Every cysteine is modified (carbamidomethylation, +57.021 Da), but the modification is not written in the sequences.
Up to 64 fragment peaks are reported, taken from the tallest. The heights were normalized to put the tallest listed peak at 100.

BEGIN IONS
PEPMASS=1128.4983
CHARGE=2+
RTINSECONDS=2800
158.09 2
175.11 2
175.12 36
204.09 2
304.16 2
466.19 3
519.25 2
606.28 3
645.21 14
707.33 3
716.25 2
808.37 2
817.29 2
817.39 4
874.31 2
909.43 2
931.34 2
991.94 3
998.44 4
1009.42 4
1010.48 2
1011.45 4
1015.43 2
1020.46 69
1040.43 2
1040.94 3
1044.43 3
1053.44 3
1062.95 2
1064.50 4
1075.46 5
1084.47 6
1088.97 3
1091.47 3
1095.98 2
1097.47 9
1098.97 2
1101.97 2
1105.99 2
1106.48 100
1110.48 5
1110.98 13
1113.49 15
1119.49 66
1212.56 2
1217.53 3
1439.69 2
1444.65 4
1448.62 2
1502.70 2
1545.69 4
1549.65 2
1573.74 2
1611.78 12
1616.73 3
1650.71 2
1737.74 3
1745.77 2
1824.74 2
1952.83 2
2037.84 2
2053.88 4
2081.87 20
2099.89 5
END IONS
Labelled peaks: 175.12 = y1 | 304.16 = y2 | 519.25 = y4 | 606.28 = y5 | 707.33 = y6 | 808.37 = y7 | 909.43 = y8 | 1010.48 = y9 | 1212.56 = y11 | 1439.69 = y14 | 1611.78 = y16 | 991.94 = y19++ | 1020.46 = y20++ | 645.21 = b6 | 716.25 = b7 | 817.29 = b8 | 874.31 = b9 | 931.34 = b10 | 1044.43 = b11 | 1448.62 = b15 | 1549.65 = b16 | 1650.71 = b17 | 1737.74 = b18 | 1824.74 = b19 | 1952.83 = b20 | 2081.87 = b21 | 158.09 = y1-NH3 | 1745.77 = y17-NH3 | 1011.45 = y20-H2O++ | 2053.88 = a21 | 1119.49 = precursor-H2O++
Assignment: SEGGYEATGGITTTTTTSSQER, carrying a sodium ion in place of a proton (+21.982 Da) at an undetermined site - fairly high, 90%
From protein: 60 kDa neurofilament protein (Q01240); Position in protein: 476-497; Neutral mass: 2254.982 Da

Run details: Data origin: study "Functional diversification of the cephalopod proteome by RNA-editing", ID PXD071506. Species listed for the study: Homo sapiens and Doryteuthis pealeii. The protease used was trypsin. Tandem mass spectra were obtained on Orbitrap Exploris 480 by means of HCD fragmentation.